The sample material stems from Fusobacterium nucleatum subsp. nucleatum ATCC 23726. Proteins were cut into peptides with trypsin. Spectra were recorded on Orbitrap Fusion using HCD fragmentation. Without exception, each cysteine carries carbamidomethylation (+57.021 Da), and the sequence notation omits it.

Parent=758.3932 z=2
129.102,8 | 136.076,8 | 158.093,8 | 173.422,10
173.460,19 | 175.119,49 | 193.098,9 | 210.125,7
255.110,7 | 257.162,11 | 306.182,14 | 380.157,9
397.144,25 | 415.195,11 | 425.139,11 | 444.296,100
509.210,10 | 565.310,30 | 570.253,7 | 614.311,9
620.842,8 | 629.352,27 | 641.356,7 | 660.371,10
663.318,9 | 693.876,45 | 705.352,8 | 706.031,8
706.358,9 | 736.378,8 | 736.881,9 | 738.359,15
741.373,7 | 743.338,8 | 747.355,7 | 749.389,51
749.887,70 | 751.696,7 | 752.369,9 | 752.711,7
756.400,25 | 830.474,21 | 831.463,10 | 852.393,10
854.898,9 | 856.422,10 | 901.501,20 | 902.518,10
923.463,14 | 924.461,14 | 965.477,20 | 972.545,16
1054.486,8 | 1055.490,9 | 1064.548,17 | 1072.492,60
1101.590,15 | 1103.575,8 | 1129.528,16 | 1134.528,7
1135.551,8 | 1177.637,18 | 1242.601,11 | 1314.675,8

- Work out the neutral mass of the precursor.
  Using (m/z − 1.00728) × 2, the mass is 1514.772 Da.

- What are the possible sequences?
  EEREAAGITDGLVR
Conf.: 0.99

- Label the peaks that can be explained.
  175.119  y(1)
444.296  y(4)
660.371  y(6)
830.474  y(8)
901.501  y(9)
972.545  y(10)
1101.590  y(11)
629.352  y(12)^2
693.876  y(13)^2
415.195  b(3)
743.338  b(7)
856.422  b(8)
1072.492  b(10)
1129.528  b(11)
1242.601  b(12)
158.093  y(1)-NH3
257.162  y(2)-NH3
620.842  y(12)-NH3^2
1054.486  b(10)-H2O
749.389  precursor-H2O^2
749.887  precursor-NH3^2
1055.490  b(10)-H2O isotope

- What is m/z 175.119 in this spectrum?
  The peak at m/z 175.119 is the ion y(1), which here means the last residue (R), charge 1+.

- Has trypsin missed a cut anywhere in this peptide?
  The sequence shows 1: after R3.

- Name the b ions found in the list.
  b3, b7, b8, b10, b11 and b12.

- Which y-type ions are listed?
  y1, y4, y6, y8, y9, y10, y11, y12 and y13.